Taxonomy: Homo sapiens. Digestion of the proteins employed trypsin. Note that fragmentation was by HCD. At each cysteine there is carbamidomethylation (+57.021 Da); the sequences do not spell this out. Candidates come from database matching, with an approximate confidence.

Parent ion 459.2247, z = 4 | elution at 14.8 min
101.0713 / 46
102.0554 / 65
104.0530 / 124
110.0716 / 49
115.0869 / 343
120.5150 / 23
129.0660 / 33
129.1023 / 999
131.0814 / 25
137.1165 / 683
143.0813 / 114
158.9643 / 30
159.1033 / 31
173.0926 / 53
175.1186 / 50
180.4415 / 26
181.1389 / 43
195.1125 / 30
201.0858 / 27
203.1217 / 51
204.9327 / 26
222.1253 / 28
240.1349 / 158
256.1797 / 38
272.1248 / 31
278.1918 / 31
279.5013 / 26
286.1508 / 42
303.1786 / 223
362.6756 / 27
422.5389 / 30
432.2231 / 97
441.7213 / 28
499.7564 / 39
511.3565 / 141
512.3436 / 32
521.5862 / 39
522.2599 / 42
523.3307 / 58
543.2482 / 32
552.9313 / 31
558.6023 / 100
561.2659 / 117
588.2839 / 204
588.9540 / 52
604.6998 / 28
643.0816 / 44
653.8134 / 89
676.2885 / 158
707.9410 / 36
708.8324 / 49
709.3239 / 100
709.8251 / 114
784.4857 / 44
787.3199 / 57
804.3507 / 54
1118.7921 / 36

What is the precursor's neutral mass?
M = (m/z − 1.00728) × 4 = 1832.870 Da.

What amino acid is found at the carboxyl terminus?
Arginine, symbol R.

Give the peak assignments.
175.1186: y(1)
303.1786: y(2)
432.2231: y(3)
561.2659: y(4)
676.2885: y(5)
804.3507: y(6)
588.2839: y(9)^2
653.8134: y(10)^2
521.5862: y(12)^3
143.0813: b(2)
272.1248: b(3)
286.1508: y(2)-NH3
543.2482: y(4)-H2O
787.3199: y(6)-NH3
708.8324: y(11)-H2O^2
709.3239: y(11)-NH3^2
115.0869: a(2)
101.0713: Imm-Q
102.0554: Imm-E
104.0530: Imm-M
709.8251: y(11)-NH3^2 13C

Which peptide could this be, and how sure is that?
AAEKQMKDKQDEEQR (confident)